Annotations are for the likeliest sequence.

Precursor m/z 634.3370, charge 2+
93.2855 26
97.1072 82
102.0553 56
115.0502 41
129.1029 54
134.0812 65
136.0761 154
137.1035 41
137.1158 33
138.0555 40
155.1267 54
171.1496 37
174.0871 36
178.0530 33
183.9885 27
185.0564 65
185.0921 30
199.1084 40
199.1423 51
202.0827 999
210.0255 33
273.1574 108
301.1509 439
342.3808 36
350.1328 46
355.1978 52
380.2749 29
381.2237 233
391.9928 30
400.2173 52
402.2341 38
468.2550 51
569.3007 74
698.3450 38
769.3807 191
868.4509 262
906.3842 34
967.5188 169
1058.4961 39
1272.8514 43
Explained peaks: 155.1267: y1, 381.2237: y3, 468.2550: y4, 569.3007: y5, 698.3450: y6, 769.3807: y7, 868.4509: y8, 967.5188: y9, 202.0827: b2, 301.1509: b3, 400.2173: b4, 137.1158: y1-H2O, 185.0564: b2-NH3, 174.0871: a2, 273.1574: a3, 171.1496: VV-CO internal, 185.0921: SP internal, 199.1423: VV internal, 102.0553: imm. E
Top hit: SNVVVAETSPEK(+8) 0.99
Chemical formula: C47[13C]6H90N12[15N]2O21
Calculated monoisotopic mass: 1266.6547 Da
Intensity explained: 75%
Backbone bonds with an ion: 9 of 11
Order not shown by the fragments: S1-N2, P10-E11

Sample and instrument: The peptides result from digestion with trypsin. MS2 spectra: HCD, acquired on Q Exactive Plus.